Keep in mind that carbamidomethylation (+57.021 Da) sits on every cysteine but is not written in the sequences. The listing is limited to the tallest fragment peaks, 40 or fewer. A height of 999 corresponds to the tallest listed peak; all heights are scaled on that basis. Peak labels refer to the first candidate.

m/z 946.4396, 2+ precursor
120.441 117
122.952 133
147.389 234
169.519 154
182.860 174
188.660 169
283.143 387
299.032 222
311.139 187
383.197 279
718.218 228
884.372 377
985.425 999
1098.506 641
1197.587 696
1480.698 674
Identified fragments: a2 283.143; b2 311.139; y7 884.372; y8 985.425; y9 1098.506; y10 1197.587; y13 1480.698
Assignment: FYTPGEVITGMQDFMR, probability 90%
PTMs: none
Chemical formula: C85H126N20O25S2
Monoisotopic mass: 1890.8644 Da
Precursor error: +0.1 ppm
Intensity explained: 70%
Bond coverage: 6 of 15
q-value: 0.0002
Protein match: Exosome complex component RRP4 (LOC113492526, A0A7E5VBY2)
Organism: Trichoplusia ni

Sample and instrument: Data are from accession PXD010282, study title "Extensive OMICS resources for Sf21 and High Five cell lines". The study's record names Spodoptera frugiperda and Trichoplusia ni. Recorded for this sample: strain: High Five; material: cells; extract: tryptic peptides, high pH reversed-phase prefractionated; method: MaxQuant Andromeda peak list, HCD FTMS. The proteins had been digested by trypsin. Fragment peaks have been charge-reduced to 1+ wherever their charge could be determined.